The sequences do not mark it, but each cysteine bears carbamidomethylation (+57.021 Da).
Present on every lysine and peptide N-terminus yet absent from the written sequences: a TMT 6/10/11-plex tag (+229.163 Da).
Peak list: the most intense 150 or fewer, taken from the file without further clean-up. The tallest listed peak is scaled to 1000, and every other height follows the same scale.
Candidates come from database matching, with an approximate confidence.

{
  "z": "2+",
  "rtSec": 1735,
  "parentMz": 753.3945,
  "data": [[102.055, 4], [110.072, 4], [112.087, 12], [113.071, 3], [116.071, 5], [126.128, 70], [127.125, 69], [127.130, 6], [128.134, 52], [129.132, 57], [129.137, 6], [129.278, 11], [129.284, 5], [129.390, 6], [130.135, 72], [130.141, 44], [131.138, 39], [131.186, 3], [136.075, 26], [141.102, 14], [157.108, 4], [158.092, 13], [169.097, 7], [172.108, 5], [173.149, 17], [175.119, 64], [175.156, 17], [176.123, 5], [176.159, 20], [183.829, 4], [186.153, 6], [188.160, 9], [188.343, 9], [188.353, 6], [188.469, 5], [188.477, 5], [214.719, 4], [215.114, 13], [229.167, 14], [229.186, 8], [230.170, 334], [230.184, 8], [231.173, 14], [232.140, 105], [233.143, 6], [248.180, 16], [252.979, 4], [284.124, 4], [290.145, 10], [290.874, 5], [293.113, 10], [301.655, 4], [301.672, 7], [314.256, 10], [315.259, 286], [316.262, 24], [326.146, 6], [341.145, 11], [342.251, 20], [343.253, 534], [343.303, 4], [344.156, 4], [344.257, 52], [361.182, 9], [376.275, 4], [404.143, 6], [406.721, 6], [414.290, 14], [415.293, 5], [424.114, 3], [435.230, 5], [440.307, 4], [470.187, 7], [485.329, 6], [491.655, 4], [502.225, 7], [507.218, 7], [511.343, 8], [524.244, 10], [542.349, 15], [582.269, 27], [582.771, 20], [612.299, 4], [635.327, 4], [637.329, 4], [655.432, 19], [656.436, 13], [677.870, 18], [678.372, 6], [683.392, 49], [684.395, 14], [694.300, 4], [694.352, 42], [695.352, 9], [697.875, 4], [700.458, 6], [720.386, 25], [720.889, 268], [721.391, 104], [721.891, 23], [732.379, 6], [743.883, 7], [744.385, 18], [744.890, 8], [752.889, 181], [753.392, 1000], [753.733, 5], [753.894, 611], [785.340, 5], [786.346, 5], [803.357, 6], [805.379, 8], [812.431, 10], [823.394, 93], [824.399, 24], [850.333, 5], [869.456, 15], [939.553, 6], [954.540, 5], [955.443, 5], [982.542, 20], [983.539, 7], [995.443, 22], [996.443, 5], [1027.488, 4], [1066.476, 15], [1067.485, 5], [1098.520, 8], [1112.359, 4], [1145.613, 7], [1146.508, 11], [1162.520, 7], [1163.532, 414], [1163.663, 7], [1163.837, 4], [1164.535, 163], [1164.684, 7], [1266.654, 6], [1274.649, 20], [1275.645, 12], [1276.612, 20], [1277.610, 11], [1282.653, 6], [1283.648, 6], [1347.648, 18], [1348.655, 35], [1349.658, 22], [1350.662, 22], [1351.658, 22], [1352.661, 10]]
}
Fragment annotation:
  102.055 Imm-E
  112.087 Imm-R-NH3
  126.128 reporter
  127.125 reporter
  127.130 reporter
  128.134 reporter
  129.132 reporter
  129.137 reporter
  130.135 reporter
  130.141 reporter
  131.138 reporter
  136.075 Imm-Y
  141.102 internal PA-CO
  157.108 y1-H2O
  158.092 y1-NH3
  169.097 internal PA
  175.119 y1
  176.123 y1 M+1
  215.114 y2-NH3
  230.170 cleaved tag
  231.173 cleaved tag M+1
  232.140 y2
  233.143 y2 M+1
  293.113 internal YE
  315.259 a1
  316.262 a1 M+1
  341.145 internal PAGD
  343.253 b1
  344.156 y3-NH3
  344.257 b1 M+1
  361.182 y3
  440.307 b2
  470.187 internal PAGDE
  507.218 y4-NH3
  511.343 b3
  524.244 y4
  582.269 y11^2
  582.771 y11^2 M+1
  637.329 y5
  683.392 b5
  684.395 b5 M+1
  694.352 y6
  695.352 y6 M+1
  744.385 precursor-H2O^2
  744.890 precursor-H2O^2 M+1
  753.392 precursor^2
  753.894 precursor^2 M+1
  805.379 y7-H2O
  812.431 b6
  823.394 y7
  824.399 y7 M+1
  869.456 b7
  954.540 a8
  982.542 b8
  983.539 b8 M+1
  995.443 y9
  996.443 y9 M+1
  1066.476 y10
  1067.485 y10 M+1
  1145.613 b9
  1146.508 y11-NH3
  1163.532 y11
  1164.535 y11 M+1
  1274.649 b10
  1275.645 b10 M+1
Proposed sequence: IPAGDEGLYEGR - high
Molecular formula: C63[13C]4H105N16[15N]O22
Calculated monoisotopic mass: 1504.7725 Da
Precursor error: +1.3 ppm
Explained intensity: 78%

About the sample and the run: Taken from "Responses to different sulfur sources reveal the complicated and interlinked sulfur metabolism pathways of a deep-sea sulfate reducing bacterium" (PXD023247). Sample origin: Oceanidesulfovibrio marinus. Experimental condition: run type: fraction series; strain: CS1; material: cells. Proteins were proteolysed with trypsin. Instrument used: Q Exactive Plus. Fragmentation used: HCD.